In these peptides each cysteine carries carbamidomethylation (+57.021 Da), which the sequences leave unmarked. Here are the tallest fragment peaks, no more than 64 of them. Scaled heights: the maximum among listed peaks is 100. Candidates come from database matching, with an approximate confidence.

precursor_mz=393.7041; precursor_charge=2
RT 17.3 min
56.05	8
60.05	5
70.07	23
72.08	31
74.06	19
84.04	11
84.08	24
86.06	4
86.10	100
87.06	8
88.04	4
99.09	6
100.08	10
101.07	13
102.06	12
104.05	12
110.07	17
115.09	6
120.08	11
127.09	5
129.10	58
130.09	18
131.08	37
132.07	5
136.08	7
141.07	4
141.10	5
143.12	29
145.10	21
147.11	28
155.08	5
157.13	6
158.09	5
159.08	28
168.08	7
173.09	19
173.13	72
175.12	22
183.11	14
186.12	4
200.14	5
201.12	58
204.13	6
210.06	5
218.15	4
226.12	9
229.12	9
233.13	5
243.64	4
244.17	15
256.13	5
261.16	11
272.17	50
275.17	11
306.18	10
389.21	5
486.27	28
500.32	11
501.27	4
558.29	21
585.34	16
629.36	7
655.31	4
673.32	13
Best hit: VEGEPQK (confidence 60%); or other (confidence 40%)
Measured neutral mass: 785.394 Da
Interpreted peaks: 147.11 (y1), 275.17 (y2), 501.27 (y4), 558.29 (y5), 229.12 (b2), 129.10 (y1-H2O), 130.09 (y1-NH3), 201.12 (a2), 70.07 (imm. P), 72.08 (imm. V), 84.04 (imm. E-H2O), 84.08 (imm. K-NH3), 101.07 (imm. Q), 102.06 (imm. E)

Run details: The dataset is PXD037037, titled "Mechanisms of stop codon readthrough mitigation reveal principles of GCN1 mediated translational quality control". The study covers Caenorhabditis elegans and Homo sapiens. Cleavage enzyme: trypsin. MS2 spectra: HCD, acquired on Q Exactive HF.